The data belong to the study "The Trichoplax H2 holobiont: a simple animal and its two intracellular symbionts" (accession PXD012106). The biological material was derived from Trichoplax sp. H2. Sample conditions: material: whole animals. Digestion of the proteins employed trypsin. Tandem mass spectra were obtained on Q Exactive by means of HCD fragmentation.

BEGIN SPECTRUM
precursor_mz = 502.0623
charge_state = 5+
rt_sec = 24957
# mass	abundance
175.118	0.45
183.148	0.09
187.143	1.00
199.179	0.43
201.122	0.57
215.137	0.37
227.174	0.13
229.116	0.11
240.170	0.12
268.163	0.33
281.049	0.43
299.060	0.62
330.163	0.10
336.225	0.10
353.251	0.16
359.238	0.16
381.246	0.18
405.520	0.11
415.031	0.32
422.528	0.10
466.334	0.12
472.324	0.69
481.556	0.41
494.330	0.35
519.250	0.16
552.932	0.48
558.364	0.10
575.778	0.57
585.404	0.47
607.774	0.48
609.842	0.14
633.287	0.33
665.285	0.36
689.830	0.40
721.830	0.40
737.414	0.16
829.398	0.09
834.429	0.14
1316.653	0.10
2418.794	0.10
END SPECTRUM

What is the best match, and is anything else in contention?
GPILLQDITLIDHM[Oxidation]AHFDRER [confident]

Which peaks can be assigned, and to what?
175.118 is y1, 240.170 is a3, 268.163 is b3, 330.163 is internal DIT, 353.251 is a4, 381.246 is b4, 405.520 is y9+++, 466.334 is a5, 481.556 is y11+++, 494.330 is b5, 519.250 is y12+++, 552.932 is y13+++, 575.778 is y9-CH4SO++, 607.774 is y9++, 633.287 is y10-CH4SO++, 665.285 is y10++, 689.830 is y11-CH4SO++, 721.830 is y11++, 737.414 is b7

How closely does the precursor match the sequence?
The calculated m/z equals 502.0632; accordingly, the error equals -1.9 ppm.

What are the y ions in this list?
y1, y9, y10, y11, y12 and y13.

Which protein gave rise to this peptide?
Catalase (TRIADDRAFT_63434, B3SC13, Trichoplax adhaerens), residues 46 to 66.